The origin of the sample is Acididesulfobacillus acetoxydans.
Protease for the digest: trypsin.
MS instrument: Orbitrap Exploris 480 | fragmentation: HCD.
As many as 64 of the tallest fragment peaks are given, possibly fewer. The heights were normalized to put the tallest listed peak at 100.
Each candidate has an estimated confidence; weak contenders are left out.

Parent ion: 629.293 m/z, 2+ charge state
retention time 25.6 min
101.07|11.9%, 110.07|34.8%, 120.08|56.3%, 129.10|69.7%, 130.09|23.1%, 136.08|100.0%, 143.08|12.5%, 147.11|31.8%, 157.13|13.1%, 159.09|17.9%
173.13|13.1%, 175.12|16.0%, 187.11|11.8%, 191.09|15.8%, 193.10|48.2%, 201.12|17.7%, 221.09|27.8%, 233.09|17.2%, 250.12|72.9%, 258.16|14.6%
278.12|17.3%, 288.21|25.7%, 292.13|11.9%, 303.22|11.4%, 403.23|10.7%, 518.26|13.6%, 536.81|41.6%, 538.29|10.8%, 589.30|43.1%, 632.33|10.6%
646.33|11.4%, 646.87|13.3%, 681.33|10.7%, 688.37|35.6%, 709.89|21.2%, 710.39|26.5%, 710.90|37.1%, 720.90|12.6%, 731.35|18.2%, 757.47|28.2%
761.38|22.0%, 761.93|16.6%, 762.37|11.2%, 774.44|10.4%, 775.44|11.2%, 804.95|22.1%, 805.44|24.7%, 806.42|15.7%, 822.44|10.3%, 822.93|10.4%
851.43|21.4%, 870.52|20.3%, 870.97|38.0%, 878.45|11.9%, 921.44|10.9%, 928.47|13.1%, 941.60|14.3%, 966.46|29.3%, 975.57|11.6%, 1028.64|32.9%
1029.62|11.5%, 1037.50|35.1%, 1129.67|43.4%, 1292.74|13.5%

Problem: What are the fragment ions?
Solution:
Imm-Y: 136.08
a2: 193.10
y5: 589.30
y6: 688.37
y9: 1037.50
y8: 966.46
b2: 221.09
y2: 288.21
y7: 851.43
y1: 175.12
y4: 518.26
b3: 292.13

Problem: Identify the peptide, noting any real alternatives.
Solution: GYADYVADDLR
ID confidence: confident
Also possible: none in contention

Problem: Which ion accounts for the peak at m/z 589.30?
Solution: That peak, m/z 589.30, is y5: the last 5 residues (ADDLR), charge 1+.